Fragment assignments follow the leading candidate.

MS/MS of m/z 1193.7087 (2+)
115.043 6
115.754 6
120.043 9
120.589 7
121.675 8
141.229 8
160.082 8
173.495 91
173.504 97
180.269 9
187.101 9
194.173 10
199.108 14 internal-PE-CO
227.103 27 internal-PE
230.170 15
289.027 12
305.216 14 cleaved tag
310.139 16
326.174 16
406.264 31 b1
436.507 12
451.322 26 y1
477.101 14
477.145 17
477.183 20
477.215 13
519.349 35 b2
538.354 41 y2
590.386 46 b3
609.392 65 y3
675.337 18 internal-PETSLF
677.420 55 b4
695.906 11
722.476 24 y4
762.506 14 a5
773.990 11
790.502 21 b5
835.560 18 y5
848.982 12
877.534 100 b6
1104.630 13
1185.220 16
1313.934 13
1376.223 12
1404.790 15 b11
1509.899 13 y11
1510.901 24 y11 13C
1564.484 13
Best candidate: [+304.2071]-TLASLSPETSLFIIASK[+304.2071] [99%]
Mods: a TMTpro tag on the N-terminus and a TMTpro tag on K17 | Chemical formula: C97[13C]14H186N20[15N]4O32 | Precursor mass error: +0.5 ppm | Bond coverage: 12 of 16 | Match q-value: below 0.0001 | Neutral mass: 2385.403 Da

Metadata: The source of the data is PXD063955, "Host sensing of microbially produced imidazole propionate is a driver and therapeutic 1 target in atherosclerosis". This one is from Mus musculus. Digestion was done with trypsin. Run on Orbitrap Fusion, fragmented with HCD.